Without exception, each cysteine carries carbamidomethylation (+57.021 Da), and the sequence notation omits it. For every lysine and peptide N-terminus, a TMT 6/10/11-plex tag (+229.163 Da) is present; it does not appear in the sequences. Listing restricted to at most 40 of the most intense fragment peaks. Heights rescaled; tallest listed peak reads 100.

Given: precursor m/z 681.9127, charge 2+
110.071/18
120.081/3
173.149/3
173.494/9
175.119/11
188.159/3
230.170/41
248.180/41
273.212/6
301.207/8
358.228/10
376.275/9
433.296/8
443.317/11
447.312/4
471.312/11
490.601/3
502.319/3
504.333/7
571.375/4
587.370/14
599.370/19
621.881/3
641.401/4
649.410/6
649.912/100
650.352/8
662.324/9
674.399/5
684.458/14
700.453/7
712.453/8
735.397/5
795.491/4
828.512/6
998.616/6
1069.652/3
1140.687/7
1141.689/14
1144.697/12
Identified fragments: 376.275 -> y1+, 433.296 -> y2+, 504.333 -> y3+, 301.207 -> b1+, 358.228 -> b2+, 471.312 -> b3+, 599.370 -> b4+, 712.453 -> b5+, 587.370 -> y4-CH4SO+, 700.453 -> y5-CH4SO+, 828.512 -> y6-CH4SO+, 998.616 -> y8-CH4SO+, 795.491 -> b6-CH4SO+, 273.212 -> a1+, 443.317 -> a3+, 571.375 -> a4+, 684.458 -> a5+, 649.912 -> precursor-CH4SO++, 230.170 -> whole tag
Peptide candidates:
1. AGIQIM[Oxidation]AGK: very strong, 99%
Modified residues: oxidation on M6
Molecular formula: C54[13C]8H109N13[15N]2O16S
Share of listed intensity explained: 63%
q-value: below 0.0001
Stretches of unproven order: none

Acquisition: The sample was taken from Sus scrofa domesticus. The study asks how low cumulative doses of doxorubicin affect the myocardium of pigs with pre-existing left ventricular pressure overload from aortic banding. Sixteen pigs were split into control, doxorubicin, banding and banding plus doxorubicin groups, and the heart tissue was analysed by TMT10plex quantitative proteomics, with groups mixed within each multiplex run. Conditions of this sample: strain: Large White; material: myocardial tissue. Digestion enzyme: trypsin. The instrument was Orbitrap Fusion, and the fragmentation method was HCD.